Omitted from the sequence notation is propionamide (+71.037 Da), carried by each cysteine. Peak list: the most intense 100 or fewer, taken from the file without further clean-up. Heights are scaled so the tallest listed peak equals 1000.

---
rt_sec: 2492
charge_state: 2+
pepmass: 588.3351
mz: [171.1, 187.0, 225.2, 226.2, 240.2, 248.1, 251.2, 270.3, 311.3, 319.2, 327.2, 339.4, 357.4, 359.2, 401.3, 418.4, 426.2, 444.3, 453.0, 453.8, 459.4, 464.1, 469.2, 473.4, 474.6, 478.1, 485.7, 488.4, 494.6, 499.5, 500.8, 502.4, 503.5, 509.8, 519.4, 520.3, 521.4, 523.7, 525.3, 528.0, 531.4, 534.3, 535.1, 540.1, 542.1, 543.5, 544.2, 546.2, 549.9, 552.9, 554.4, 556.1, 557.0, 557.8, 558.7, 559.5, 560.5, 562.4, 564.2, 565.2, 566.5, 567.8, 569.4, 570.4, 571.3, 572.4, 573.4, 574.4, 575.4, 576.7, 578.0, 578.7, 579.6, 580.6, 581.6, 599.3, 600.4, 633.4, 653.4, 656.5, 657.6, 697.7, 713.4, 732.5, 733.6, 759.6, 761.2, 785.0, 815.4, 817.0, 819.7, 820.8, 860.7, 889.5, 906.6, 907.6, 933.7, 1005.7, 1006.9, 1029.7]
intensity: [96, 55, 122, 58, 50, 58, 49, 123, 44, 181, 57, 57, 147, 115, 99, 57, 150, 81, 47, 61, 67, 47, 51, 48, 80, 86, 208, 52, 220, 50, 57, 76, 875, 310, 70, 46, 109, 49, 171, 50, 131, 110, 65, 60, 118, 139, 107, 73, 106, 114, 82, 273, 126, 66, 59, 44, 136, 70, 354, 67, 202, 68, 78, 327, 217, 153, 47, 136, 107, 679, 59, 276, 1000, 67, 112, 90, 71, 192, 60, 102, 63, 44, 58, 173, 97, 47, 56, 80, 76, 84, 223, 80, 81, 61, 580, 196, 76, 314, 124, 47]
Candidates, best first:
* AVVSSVNTVATK (near certain, 99%)
Modified residues: none | Formula: C50H90N14O18 | Calculated mass: 1174.6558 Da | Mass error: -0.1 ppm | Matched intensity: 37% | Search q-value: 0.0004 | From protein: Gamma-synuclein (SNCG, O76070) | Residues: 69-80 | Organism: Homo sapiens | Measured neutral mass: 1174.656 Da | Order taken from the database: V9-T11
Fragment assignments:
b2	171.1
b3	270.3
b4-H2O	339.4
b4	357.4
y4	418.4
b5	444.3
y9²⁺	453.8
y5-NH3	502.4
y10²⁺	503.5
y5	519.4
b6	543.5
y11²⁺	552.9
prec-H2O²⁺	579.6
y6	633.4
y7	732.5
y7 13C	733.6
y8	819.7
y8 13C	820.8
y9	906.6
y9 13C	907.6
y10	1005.7
y10 13C	1006.9
b11	1029.7

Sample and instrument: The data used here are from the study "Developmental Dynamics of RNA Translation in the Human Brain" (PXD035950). This sample is of Homo sapiens origin. Sample details: material: neurons. The protease here was trypsin. Recorded with CID fragmentation (instrument: LTQ Orbitrap Velos). Expect fragment mass errors of up to 0.5 m/z.